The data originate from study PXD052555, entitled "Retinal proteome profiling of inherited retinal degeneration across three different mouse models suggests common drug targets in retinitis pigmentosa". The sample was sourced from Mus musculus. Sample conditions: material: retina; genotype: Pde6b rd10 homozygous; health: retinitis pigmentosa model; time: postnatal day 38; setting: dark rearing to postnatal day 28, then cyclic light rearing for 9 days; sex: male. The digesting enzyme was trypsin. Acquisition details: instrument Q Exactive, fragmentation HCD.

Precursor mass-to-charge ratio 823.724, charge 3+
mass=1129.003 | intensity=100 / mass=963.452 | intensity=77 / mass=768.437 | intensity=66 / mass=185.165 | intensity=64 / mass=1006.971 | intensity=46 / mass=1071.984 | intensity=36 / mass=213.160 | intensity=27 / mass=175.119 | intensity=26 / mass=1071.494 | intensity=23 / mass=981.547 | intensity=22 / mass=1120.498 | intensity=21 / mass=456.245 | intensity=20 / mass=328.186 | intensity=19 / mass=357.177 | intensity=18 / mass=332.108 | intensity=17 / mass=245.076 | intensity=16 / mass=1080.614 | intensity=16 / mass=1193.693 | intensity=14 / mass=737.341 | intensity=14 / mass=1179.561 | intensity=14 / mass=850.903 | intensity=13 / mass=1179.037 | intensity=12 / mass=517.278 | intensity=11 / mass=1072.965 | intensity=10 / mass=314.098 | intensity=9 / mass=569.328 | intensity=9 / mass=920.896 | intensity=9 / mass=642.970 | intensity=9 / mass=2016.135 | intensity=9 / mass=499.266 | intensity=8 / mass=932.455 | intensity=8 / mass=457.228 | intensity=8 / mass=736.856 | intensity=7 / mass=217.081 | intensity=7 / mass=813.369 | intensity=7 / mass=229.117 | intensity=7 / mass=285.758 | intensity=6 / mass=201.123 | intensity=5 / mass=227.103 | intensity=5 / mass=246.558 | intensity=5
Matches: {"LVDESPENLTFYSENVDRADR": "90%"}
Chemical formula: C105H161N29O40 | Calculated monoisotopic mass: 2468.1456 Da | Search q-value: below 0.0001 | Protein: Odorant-binding protein 1a (Obp1a, Q9D3H2) | Protein's organism: Mus musculus | Neutral mass: 2468.150 Da | Stretches of unproven order: L1-V2, P6-D20
Peak identities: y1 = 175.119; a2 = 185.165; b2 = 213.160; internal-ES = 217.081; internal-PE = 227.103; internal-DE = 245.076; internal-DES-H2O = 314.098; b3 = 328.186; internal-DES = 332.108; internal-ENL = 357.177; b4 = 457.228; y16^2 = 963.452; y17^2 = 1006.971; y18^2 = 1071.494; y19-NH3^2 = 1120.498; y19^2 = 1129.003